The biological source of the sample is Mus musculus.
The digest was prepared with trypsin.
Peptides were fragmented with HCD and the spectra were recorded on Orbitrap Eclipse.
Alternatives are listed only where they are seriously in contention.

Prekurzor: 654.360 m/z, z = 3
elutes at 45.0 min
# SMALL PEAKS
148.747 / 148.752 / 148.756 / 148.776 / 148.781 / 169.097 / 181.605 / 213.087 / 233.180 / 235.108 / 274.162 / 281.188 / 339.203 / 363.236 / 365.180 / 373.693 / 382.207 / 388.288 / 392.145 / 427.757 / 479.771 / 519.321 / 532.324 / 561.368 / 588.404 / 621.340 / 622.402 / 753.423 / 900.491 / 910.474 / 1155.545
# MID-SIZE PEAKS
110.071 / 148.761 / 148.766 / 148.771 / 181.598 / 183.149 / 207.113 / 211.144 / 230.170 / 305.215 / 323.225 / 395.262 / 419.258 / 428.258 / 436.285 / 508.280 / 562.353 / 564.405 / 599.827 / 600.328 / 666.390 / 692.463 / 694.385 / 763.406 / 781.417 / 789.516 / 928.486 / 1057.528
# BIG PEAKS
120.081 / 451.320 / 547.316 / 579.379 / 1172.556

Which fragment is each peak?
451.320 [y1 +K[TMTpro]]; 579.379 [y2 +Q]; 692.463 [y3 +L]; 789.516 [y4 +P]; 395.262 [y4++]; 419.258 [b1 +[TMTpro]-N]; 547.316 [b2 +Q]; 694.385 [b3 +F]; 781.417 [b4 +S]; 928.486 [b5 +F]; 1057.528 [b6 +E]; 1172.556 [b7 +D]; 561.368 [y2-H2O]; 562.353 [y2-NH3]; 763.406 [b4-H2O]; 910.474 [b5-H2O]; 519.321 [a2]; 666.390 [a3]; 753.423 [a4]; 900.491 [a5]; 183.149 [internal-PL-CO]; 207.113 [internal-FS-CO]; 211.144 [internal-PL]; 213.087 [internal-DP]; 235.108 [internal-FS]; 339.203 [internal-PLQ]; 392.145 [internal-FED]; 120.081 [imm(F)]; 305.215 [cleaved tag]

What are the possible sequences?
[TMTpro]-NQFSFEDPLQK[TMTpro]
Reliability: 0.99

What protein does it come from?
cGMP-specific 3',5'-cyclic phosphodiesterase (Pde5a, Q8CG03), residues 732 to 742.

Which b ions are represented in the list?
b1, b2, b3, b4, b5, b6 and b7.

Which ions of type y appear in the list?
y1, y2, y3 and y4.

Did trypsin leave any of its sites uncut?
Zero missed sites.